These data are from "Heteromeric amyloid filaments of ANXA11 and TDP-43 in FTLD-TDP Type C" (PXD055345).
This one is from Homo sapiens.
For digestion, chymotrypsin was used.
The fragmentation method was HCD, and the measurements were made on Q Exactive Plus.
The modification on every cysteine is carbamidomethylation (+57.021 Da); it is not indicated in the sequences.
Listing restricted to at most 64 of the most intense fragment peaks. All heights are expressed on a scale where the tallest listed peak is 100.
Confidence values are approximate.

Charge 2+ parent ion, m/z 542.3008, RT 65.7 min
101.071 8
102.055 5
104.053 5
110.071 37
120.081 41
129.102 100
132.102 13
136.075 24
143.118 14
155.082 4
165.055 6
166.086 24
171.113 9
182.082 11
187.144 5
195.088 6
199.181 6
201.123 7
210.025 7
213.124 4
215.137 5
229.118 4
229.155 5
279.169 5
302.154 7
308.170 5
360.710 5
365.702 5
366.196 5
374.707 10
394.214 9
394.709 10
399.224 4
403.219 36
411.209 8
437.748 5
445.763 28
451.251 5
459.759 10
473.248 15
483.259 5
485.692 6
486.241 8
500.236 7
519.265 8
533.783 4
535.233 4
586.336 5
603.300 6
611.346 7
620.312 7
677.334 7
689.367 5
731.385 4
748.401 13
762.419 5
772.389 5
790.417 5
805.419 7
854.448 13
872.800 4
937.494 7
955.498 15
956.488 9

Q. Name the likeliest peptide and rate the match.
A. KTGPNLHGLF
Confidence in the match: 99%

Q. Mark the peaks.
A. 110.07 -> Imm-H, 120.08 -> Imm-F, 143.12 -> int GL-CO, 155.08 -> int GP, 166.09 -> y1, 171.11 -> int GL, 195.09 -> int HG, 213.12 -> b2-NH3, 279.17 -> y2, 308.17 -> int LHG, 365.70 -> b7-H2O++, 366.20 -> b7-NH3++, 374.71 -> b7++, 394.21 -> b8-H2O++, 394.71 -> b8-NH3++, 403.22 -> b8++, 451.25 -> b9-NH3++, 459.76 -> b9++, 473.25 -> y4, 519.27 -> int PNLHG, 533.78 -> prec-NH3++, 586.34 -> y5, 611.35 -> b6, 731.39 -> b7-NH3, 748.40 -> b7, 805.42 -> b8, 854.45 -> y8, 937.49 -> y9-H2O, 955.50 -> y9

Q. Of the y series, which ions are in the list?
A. y1, y2, y4, y5, y8 and y9.

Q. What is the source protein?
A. Cytochrome c (CYCS, P99999), residues 28 to 37 (shared; other genes: 2).

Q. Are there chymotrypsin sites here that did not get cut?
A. Missed cleavage count: 2; located after L6 and L9.